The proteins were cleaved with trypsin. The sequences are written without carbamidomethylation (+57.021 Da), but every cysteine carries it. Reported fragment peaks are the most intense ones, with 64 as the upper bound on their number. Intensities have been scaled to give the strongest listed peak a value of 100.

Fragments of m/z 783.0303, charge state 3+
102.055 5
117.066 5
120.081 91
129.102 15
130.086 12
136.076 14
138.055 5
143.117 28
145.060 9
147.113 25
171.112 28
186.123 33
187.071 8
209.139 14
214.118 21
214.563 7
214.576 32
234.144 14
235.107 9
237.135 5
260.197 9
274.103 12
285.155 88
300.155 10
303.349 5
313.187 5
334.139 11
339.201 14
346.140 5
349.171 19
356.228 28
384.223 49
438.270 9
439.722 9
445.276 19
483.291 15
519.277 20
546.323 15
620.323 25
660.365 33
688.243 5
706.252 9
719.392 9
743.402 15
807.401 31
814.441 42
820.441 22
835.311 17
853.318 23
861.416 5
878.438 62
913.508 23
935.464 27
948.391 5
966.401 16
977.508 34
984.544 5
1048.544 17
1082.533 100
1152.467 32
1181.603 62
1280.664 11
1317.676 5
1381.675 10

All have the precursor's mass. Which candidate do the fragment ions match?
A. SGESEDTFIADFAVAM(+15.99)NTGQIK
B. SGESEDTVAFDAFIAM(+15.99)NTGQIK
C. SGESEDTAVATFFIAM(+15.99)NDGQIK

Result: A, SGESEDTFIADFAVAM(+15.99)NTGQIK. Matched b and y fragment ions: 17 for A, 11 for B and 6 for C.

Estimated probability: 99%
What each peak is: 102.055: immonium E; 117.066: a2; 120.081: immonium F; 129.102: y1-18; 130.086: y1-17; 145.060: b2; 147.113: y1; 260.197: y2; 274.103: b3; 300.155: internal IAD; 334.139: internal ADF; 439.722: y8(2+); 445.276: y4; 546.323: y5; 660.365: y6; 688.243: b7-18; 706.252: b7; 743.402: y7-64; 807.401: y7; 814.441: y8-64; 835.311: b8-18; 853.318: b8; 861.416: y8-17; 878.438: y8; 913.508: y9-64; 948.391: b9-18; 966.401: b9; 977.508: y9; 984.544: y10-64; 1048.544: y10; 1152.467: b11; 1317.676: y13-64; 1381.675: y13